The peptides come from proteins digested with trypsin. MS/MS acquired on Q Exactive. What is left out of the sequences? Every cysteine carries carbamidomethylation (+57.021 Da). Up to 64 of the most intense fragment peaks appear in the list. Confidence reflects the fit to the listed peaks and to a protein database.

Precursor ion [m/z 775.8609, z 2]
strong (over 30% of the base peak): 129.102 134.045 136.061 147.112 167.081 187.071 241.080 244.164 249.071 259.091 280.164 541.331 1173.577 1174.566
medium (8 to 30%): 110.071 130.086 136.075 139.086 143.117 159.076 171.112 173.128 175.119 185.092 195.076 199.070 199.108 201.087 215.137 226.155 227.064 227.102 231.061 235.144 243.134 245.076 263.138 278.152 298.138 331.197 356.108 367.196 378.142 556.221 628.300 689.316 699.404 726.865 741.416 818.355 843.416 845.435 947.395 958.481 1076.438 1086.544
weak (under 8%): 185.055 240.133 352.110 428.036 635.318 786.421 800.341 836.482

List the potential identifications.
S(+79.97)PLSQGDSSAPSLPK
Estimated probability: 0.99

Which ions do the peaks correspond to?
129.102 = y1-H2O+; 130.086 = y1-NH3+; 147.112 = y1+; 167.081 = b2-H3PO4+; 226.155 = y2-H2O+; 244.164 = y2+; 280.164 = b3-H3PO4+; 367.196 = b4-H3PO4+; 378.142 = b3+; 541.331 = y5+; 635.318 = y13-NH3++; 699.404 = y7+; 726.865 = precursor-H3PO4++; 786.421 = y8+; 958.481 = y10+; 1086.544 = y11+; 1173.577 = y12+